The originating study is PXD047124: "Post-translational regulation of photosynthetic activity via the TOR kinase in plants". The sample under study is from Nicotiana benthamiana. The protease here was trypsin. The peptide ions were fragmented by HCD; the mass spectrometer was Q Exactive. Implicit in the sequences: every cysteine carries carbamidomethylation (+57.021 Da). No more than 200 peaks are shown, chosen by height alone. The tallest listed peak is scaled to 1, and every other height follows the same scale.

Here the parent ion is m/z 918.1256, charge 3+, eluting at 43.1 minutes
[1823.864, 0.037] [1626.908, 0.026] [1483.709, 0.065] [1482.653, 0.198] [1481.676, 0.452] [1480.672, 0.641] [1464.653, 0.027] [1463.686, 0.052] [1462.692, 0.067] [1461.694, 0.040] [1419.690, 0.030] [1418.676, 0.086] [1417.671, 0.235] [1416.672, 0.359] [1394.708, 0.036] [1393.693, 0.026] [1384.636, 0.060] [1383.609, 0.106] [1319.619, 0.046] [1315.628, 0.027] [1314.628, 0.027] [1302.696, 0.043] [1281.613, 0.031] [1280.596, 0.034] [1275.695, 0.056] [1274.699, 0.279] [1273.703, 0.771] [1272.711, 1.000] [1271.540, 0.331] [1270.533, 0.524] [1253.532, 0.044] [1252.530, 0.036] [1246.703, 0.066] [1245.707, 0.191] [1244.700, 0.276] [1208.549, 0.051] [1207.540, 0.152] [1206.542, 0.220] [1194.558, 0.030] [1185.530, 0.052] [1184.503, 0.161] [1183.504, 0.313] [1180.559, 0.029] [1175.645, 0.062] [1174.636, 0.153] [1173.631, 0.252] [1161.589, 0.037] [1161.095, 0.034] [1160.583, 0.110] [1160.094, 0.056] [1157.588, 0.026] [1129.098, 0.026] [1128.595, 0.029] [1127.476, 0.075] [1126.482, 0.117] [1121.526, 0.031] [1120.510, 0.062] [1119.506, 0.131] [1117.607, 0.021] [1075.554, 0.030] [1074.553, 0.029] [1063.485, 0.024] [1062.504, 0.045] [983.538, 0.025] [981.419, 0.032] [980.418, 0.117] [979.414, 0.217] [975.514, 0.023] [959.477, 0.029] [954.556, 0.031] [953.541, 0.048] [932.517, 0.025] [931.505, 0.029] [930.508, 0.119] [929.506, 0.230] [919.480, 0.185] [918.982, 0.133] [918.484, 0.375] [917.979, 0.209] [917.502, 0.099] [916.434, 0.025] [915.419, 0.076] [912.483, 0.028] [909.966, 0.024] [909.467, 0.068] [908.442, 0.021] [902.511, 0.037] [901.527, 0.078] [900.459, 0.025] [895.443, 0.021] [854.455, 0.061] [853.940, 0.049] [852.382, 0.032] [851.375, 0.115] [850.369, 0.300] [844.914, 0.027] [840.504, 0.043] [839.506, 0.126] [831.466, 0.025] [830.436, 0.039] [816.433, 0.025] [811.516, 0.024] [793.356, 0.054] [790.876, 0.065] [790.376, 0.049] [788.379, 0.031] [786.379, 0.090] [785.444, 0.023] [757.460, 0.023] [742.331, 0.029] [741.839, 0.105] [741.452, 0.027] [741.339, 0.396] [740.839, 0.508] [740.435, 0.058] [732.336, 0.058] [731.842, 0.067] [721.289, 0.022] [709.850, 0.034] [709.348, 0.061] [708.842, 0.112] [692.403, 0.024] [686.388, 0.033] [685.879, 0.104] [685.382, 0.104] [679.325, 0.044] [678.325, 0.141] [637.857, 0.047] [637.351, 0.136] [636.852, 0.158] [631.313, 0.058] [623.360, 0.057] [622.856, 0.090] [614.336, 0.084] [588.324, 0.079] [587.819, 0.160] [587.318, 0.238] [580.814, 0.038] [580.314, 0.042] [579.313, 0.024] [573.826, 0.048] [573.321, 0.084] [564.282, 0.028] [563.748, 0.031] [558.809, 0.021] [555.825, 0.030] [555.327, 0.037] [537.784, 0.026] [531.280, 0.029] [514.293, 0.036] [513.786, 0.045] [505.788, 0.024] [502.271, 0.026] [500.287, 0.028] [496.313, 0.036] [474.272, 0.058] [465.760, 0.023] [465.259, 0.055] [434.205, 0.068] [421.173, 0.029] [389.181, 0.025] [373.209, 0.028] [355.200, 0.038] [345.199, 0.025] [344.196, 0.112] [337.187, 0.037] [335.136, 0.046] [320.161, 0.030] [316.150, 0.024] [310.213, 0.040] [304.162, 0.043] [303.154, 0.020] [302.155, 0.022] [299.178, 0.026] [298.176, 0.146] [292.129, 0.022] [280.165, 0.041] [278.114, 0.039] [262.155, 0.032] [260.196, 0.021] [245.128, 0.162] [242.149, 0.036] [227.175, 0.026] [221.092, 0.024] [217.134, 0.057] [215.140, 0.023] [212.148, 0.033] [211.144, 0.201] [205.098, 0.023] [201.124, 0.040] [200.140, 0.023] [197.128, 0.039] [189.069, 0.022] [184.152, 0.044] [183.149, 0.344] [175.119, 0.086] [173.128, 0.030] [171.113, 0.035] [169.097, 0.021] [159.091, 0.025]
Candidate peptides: {"VGYNPDK(+42.05)IPFVPISGFEGDNM(+15.99)IER": "85%"}
PTMs: trimethylation on K7 and oxidation on M21; Monoisotopic mass: 2751.3578 Da; Precursor error: -1.0 ppm; Matched intensity: 69%
Peaks accounted for: 175.119 y1, 304.162 y2, 564.282 y4, 678.325 y5, 793.356 y6, 850.369 y7, 979.414 y8, 1126.482 y9, 563.748 y9++, 1183.504 y10, 1270.533 y11, 1383.609 y12, 1480.672 y13, 740.839 y13++, 790.376 y14++, 1823.864 y16, 1160.094 y20++, 320.161 b3, 434.205 b4, 816.433 b7, 929.506 b8, 465.259 b8++, 513.786 b9++, 1173.631 b10, 587.318 b10++, 1272.711 b11, 636.852 b11++, 685.382 b12++, 785.444 b14++, 1626.908 b15, 500.287 y4-CH4SO, 786.379 y7-CH4SO, 915.419 y8-CH4SO, 1119.506 y10-CH4SO, 1206.542 y11-CH4SO, 1252.530 y11-H2O, 1319.619 y12-CH4SO, 1416.672 y13-CH4SO, 708.842 y13-CH4SO++, 731.842 y13-H2O++, 302.155 b3-H2O, 912.483 b8-NH3, 1244.700 a11, 173.128 int. IS-CO, 183.149 int. IP-CO, 197.128 int. VP, 201.124 int. IS, 205.098 int. GF, 211.144 int. IP, 217.134 int. PF-CO, 221.092 int. GY, 245.128 int. PF, 278.114 int. YN, 280.165 int. PIS-H2O, 292.129 int. SGF, 298.176 int. PIS, 310.213 int. VPI, 335.136 int. GYN, 344.196 int. PFV, 355.200 int. PISG, 421.173 int. SGFE, 496.313 int. PDK(+42.05)I, 631.313 int. PISGFE, 740.435 int. PDK(+42.05)IPF, 184.152 int. IP-CO 13C, 212.148 int. IP 13C, 299.178 int. PIS 13C, 345.199 int. PFV 13C, 465.760 b8++ 13C, 514.293 b9++ 13C, 587.819 b10++ 13C, 588.324 b10++ 13C2, 637.351 b11++ 13C, 637.857 b11++ 13C2, 679.325 y5 13C, 685.879 b12++ 13C, 709.348 y13-CH4SO++ 13C, 709.850 y13-CH4SO++ 13C2, 741.339 y13++ 13C, 741.839 y13++ 13C2, 790.876 y14++ 13C, 851.375 y7 13C, 852.382 y7 13C2, 930.508 b8 13C, 931.505 b8 13C2, 932.517 b8 13C3, 980.418 y8 13C, 981.419 y8 13C2, 1120.510 y10-CH4SO 13C, 1127.476 y9 13C, 1174.636 b10 13C, 1175.645 b10 13C2, 1184.503 y10 13C, 1207.540 y11-CH4SO 13C, 1208.549 y11-CH4SO 13C2, 1245.707 a11 13C, 1246.703 a11 13C2, 1253.532 y11-H2O 13C, 1271.540 y11 13C, 1417.671 y13-CH4SO 13C, 1418.676 y13-CH4SO 13C2, 1419.690 y13-CH4SO 13C3, 1481.676 y13 13C